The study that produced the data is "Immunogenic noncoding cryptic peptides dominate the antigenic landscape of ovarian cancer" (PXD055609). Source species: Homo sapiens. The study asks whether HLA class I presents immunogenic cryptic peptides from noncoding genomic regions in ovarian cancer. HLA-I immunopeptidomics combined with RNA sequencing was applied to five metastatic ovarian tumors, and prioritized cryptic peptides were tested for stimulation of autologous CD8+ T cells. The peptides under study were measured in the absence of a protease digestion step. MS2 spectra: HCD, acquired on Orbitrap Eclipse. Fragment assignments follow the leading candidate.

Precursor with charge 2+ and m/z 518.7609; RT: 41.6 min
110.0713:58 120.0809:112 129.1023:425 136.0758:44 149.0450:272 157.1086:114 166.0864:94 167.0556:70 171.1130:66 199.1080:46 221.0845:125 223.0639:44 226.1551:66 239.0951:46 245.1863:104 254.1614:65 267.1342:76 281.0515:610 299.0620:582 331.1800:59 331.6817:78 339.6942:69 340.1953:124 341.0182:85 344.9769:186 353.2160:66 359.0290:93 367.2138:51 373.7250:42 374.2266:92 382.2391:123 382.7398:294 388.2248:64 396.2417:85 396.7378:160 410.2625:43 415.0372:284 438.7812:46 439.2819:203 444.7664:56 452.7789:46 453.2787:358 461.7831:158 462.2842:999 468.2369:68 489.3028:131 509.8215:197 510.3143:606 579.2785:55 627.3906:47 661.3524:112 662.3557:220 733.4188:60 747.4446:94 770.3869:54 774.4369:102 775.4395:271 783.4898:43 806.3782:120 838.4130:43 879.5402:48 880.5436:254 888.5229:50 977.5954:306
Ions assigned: 120.0809: Imm-F, 166.0864: y1, 171.1130: a2, 199.1080: b2, 267.1342: y2, 468.2369: y9^2+, 579.2785: y6, 770.3869: b8, 838.4130: y8
Call: TPMKPGSATF, probable, 90%
Modifications: none
Chemical formula: C46H73N11O14S
Calculated mass: 1035.5059 Da
Error: +1.3 ppm
Intensity explained: 6%
Bond coverage: 5 of 9
Protein's organism: Homo sapiens
Neutral mass: 1035.507 Da
Order not shown by the fragments: M3-K4, P5-A8